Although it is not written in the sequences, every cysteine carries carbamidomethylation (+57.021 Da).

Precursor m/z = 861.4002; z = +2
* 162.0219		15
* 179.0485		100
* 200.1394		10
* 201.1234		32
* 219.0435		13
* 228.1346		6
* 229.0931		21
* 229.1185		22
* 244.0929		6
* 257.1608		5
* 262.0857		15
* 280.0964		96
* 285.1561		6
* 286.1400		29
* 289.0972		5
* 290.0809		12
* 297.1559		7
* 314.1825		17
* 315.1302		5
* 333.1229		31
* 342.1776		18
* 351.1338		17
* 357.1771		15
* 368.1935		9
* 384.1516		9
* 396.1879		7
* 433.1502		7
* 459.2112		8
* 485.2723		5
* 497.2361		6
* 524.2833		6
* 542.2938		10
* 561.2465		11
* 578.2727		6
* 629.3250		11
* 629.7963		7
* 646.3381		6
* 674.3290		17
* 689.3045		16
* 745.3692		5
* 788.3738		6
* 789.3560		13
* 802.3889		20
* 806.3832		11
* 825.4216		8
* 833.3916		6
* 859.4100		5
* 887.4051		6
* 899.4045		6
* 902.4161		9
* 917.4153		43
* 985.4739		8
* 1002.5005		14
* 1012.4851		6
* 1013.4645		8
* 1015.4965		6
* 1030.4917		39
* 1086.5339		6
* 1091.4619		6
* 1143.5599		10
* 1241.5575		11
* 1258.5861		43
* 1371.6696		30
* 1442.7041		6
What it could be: {"DLGAKGSCQIGGNIATC": 0.99}
Mods: only the fixed ones | Formula: C68H116N22O26S2 | Theoretical neutral mass: 1720.7873 Da | Error: -0.8 ppm | Matched intensity: 74% | Cleavages seen: 13 of 16 | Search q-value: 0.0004 | Organism: Caenorhabditis elegans | Observed mass: 1720.786 Da
Identified fragments:
y1+ 179.0485
int. AK 200.1394
a2+ 201.1234
int. NI 228.1346
int. GGN 229.0931
b2+ 229.1185
int. GAK 257.1608
y2-H2O+ 262.0857
y2+ 280.0964
int. GNI 285.1561
b3+ 286.1400
int. CQ 289.0972
int. GAKG 314.1825
y3-H2O+ 333.1229
int. IGGN 342.1776
y3+ 351.1338
b4+ 357.1771
int. GSCQ 433.1502
b9++ 459.2112
b5+ 485.2723
b6-H2O+ 524.2833
b6+ 542.2938
b7+ 629.3250
b13++ 629.7963
b8+ 789.3560
b9-H2O+ 899.4045
b9+ 917.4153
a10+ 1002.5005
b10-H2O+ 1012.4851
b10-NH3+ 1013.4645
b10+ 1030.4917
b13-NH3+ 1241.5575
b13+ 1258.5861
b14+ 1371.6696
b15+ 1442.7041

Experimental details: The sample originates from Caenorhabditis elegans. Sample conditions: strain: syp-4::ha(ie29); gfp::cosa-1(meIs8); genotype: HA-tagged SYP-4, GFP-tagged COSA-1; material: meiotic nuclei from germline; time: young adult (48 hours after L1); medium: peptone-enriched nematode growth medium with E. coli OP50; treatment: bait: anti-HA antibody (SYP-4::HA); extract: anti-HA immunoprecipitation, in-gel digestion. Proteins were subjected to digestion with chymotrypsin.